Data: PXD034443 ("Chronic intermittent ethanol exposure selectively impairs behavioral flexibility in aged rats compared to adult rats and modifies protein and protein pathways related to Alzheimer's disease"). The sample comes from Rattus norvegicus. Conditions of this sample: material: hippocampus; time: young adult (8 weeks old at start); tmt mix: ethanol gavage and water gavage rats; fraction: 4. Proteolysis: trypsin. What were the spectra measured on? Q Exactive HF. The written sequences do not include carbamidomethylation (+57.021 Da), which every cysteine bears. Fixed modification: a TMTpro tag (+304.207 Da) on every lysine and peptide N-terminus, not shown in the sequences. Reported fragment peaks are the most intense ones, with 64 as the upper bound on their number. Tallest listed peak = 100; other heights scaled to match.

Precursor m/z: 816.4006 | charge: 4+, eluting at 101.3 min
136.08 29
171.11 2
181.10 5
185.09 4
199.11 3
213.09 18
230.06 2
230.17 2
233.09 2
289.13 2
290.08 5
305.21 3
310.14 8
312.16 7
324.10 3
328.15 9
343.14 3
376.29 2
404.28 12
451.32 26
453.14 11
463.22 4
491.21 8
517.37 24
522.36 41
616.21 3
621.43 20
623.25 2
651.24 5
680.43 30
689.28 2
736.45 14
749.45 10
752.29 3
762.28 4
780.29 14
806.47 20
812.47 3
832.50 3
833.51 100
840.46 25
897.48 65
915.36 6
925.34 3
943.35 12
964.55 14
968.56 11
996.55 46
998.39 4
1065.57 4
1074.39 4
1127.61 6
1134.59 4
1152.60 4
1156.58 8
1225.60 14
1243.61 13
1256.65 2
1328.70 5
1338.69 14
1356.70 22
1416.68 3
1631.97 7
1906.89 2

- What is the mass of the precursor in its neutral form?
  With 1.00728 as the proton mass, (m/z − 1.00728) × 4 = 3261.573 Da.

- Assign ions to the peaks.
  451.32 [y1 +K]; 522.36 [y2 +A]; 621.43 [y3 +V]; 736.45 [y4 +D]; 833.51 [y5 +P]; 964.55 [y6 +M]; 1127.61 [y7 +Y]; 1256.65 [y8 +E]; 1416.68 [y9 +C]; 1906.89 [y13]; 404.28 [b1 +V]; 517.37 [b2 +L]; 680.43 [b3 +Y]; 840.46 [b4 +C]; 897.48 [b5 +G]; 996.55 [b6 +V]; 1156.58 [b7 +C]; 1243.61 [b8 +S]; 1356.70 [b9 +L]; 1225.60 [b8-18]; 1338.69 [b9-18]; 376.29 [a1]; 812.47 [a4]; 968.56 [a6]; 1328.70 [a9]; 171.11 [internal VA]; 181.10 [internal PT-18]; 185.09 [internal PD-28]; 199.11 [internal PT]; 213.09 [internal PD]; 290.08 [internal CE]; 310.14 [internal PTE-18]; 312.16 [internal PDV]; 324.10 [internal YC]; 328.15 [internal PTE]; 453.14 [internal EYC]; 491.21 [internal PTEY]; 616.21 [internal YCEY]; 651.24 [internal PTEYC]; 780.29 [internal PTEYCE]; 136.08 [imm. Y]; 305.21 [cleaved tag]

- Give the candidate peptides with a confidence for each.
  1. VLYCGVCSLPTEYCEYMPDVAK [almost certain]

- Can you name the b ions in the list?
  b1, b2, b3, b4, b5, b6, b7, b8 and b9.

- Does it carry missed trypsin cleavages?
  No.

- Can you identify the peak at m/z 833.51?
  Ion: y5. m/z: 833.51. Corresponds to the last 5 residues (PDVAK), charge 1+.